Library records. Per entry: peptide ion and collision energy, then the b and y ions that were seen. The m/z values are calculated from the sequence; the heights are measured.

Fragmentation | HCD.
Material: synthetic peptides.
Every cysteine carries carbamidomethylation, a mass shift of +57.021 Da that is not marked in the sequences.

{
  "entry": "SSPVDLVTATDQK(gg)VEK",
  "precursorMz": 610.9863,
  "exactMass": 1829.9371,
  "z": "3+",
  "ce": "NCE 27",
  "masses": [147.113, 175.071, 276.155, 373.214, 375.224, 430.727, 481.251, 516.770, 567.293, 599.304, 616.828, 617.362, 673.370, 730.883, 745.420, 780.417, 799.420, 828.944, 860.447, 870.457, 961.495, 1032.532, 1133.580, 1232.648, 1460.759],
  "heights": [233, 533, 167, 67, 133, 67, 233, 150, 183, 117, 117, 250, 67, 367, 250, 183, 600, 1000, 500, 83, 666, 417, 833, 200, 67],
  "ion": ["y1", "b2", "y2", "y5²⁺", "y3", "y6²⁺", "y7²⁺", "y8²⁺", "y9²⁺", "b6", "y10²⁺", "y4", "y11²⁺", "y12²⁺", "y5", "y13²⁺", "b8", "y14²⁺", "y6", "b9", "y7", "y8", "y9", "y10", "y12"]
}

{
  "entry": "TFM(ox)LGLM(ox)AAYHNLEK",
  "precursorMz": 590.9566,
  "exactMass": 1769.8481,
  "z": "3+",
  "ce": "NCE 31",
  "masses": [147.113, 249.123, 276.155, 320.674, 389.239, 396.159, 402.206, 437.725, 473.243, 503.282, 546.761, 566.264, 603.303, 631.814, 640.341, 679.348, 688.356, 761.873, 803.405, 874.442, 945.479, 1092.514, 1262.620],
  "heights": [463, 672, 254, 45, 119, 388, 60, 30, 104, 418, 448, 45, 194, 1000, 687, 194, 836, 776, 880, 627, 925, 343, 209],
  "ion": ["y1", "b2", "y2", "y5²⁺", "y3", "b3", "y6²⁺", "y7²⁺", "y8²⁺", "y4", "y9²⁺", "b5", "y10²⁺", "y11²⁺", "y5", "b6", "y12²⁺", "y13²⁺", "y6", "y7", "y8", "y9", "y11"]
}

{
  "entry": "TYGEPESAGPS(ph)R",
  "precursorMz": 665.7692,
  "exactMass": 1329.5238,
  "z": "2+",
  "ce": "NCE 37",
  "masses": [175.119, 265.118, 322.140, 880.356],
  "heights": [430, 1000, 910, 540],
  "ion": ["y1", "b2", "b3", "y8"]
}

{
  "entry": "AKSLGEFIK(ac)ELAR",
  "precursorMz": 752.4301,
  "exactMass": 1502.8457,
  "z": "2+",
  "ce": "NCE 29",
  "masses": [175.119, 200.139, 246.156, 287.171, 359.240, 400.255, 457.277, 488.283, 586.320, 658.388, 716.912, 733.388, 771.472, 846.472, 918.541, 1016.578, 1047.583, 1104.605, 1217.689, 1258.704, 1304.721],
  "heights": [40, 420, 30, 130, 30, 110, 30, 50, 40, 210, 200, 40, 180, 40, 320, 30, 160, 890, 310, 30, 1000],
  "ion": ["y1", "b2", "y2", "b3", "y3", "b4", "b5", "y4", "b6", "y5", "y12²⁺", "b7", "y6", "b8", "y7", "b9", "y8", "y9", "y10", "b11", "y11"]
}

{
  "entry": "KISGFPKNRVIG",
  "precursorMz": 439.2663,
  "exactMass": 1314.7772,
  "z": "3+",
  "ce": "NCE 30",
  "masses": [189.123, 242.186, 343.719, 386.240, 392.245, 465.780, 494.290, 514.804, 533.308, 537.806, 558.336, 564.338, 594.348, 630.361, 686.431, 783.484, 987.573, 1074.605],
  "heights": [40, 20, 20, 30, 590, 90, 100, 30, 100, 1000, 400, 30, 760, 10, 190, 470, 30, 20],
  "ion": ["y2", "b2", "y6²⁺", "b4", "y7²⁺", "y8²⁺", "y9²⁺", "b9²⁺", "b5", "y10²⁺", "y5", "b10²⁺", "y11²⁺", "b6", "y6", "y7", "y9", "y10"]
}

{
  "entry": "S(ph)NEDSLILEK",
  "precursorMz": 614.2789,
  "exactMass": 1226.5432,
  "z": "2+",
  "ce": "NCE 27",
  "masses": [147.113, 276.155, 389.239, 502.324, 615.408, 702.440, 817.467, 946.509],
  "heights": [700, 450, 790, 390, 250, 710, 1000, 500],
  "ion": ["y1", "y2", "y3", "y4", "y5", "y6", "y7", "y8"]
}

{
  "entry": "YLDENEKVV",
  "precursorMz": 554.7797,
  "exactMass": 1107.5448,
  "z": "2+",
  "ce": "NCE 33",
  "masses": [118.086, 217.155, 277.155, 345.250, 392.182, 474.292, 521.224, 588.335, 635.267, 717.378, 764.310, 832.405, 892.405, 945.489, 991.473],
  "heights": [273, 221, 597, 416, 260, 117, 91, 169, 65, 221, 169, 1000, 91, 299, 130],
  "ion": ["y1", "y2", "b2", "y3", "b3", "y4", "b4", "y5", "b5", "y6", "b6", "y7", "b7", "y8", "b8"]
}

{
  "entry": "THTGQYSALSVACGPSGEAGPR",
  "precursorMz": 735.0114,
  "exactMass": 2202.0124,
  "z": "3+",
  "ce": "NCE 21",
  "masses": [175.119, 272.172, 329.193, 385.693, 400.230, 414.204, 423.691, 480.233, 494.219, 523.749, 529.273, 529.738, 573.283, 579.272, 586.294, 608.801, 622.788, 673.326, 679.330, 688.305, 688.817, 717.328, 770.379, 775.337, 809.370, 827.401, 839.896, 846.374, 902.402, 937.921, 959.458, 987.431, 1046.490, 1058.468, 1145.559, 1157.537, 1216.596, 1244.569, 1376.626, 1433.648],
  "heights": [20, 60, 120, 360, 80, 240, 60, 200, 440, 240, 40, 300, 180, 100, 160, 500, 60, 40, 100, 40, 160, 260, 780, 40, 100, 1000, 40, 140, 60, 80, 200, 940, 180, 700, 160, 60, 240, 100, 100, 100],
  "ion": ["y1", "y2", "y3", "y8²⁺", "y4", "y9²⁺", "b8²⁺", "b9²⁺", "y10²⁺", "b10²⁺", "y5", "y11²⁺", "b11²⁺", "y12²⁺", "y6", "b12²⁺", "y13²⁺", "y7", "y14²⁺", "b6", "b13²⁺", "b14²⁺", "y8", "b7", "b16²⁺", "y9", "y17²⁺", "b8", "b18²⁺", "b19²⁺", "b9", "y10", "b10", "y11", "b11", "y12", "b12", "y13", "b13", "b14"]
}

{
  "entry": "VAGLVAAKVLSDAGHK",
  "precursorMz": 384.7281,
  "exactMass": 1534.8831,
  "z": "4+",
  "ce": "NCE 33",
  "masses": [142.589, 147.113, 171.113, 206.619, 228.134, 264.132, 284.172, 307.648, 341.193, 341.218, 364.190, 412.230, 413.725, 440.287, 477.772, 513.291, 527.257, 548.809, 598.356, 614.289, 654.885, 683.396, 727.373, 826.442, 954.537, 1025.574, 1096.611],
  "heights": [10, 180, 980, 160, 300, 30, 320, 30, 240, 140, 20, 650, 30, 40, 350, 270, 250, 540, 400, 720, 40, 90, 1000, 840, 140, 90, 60],
  "ion": ["y2²⁺", "y1", "b2", "y4²⁺", "b3", "y5²⁺", "y2", "y6²⁺", "y3", "b4", "y7²⁺", "y4", "y8²⁺", "b5", "y9²⁺", "y10²⁺", "y5", "y11²⁺", "b13²⁺", "y6", "y13²⁺", "y14²⁺", "y7", "y8", "y9", "y10", "y11"]
}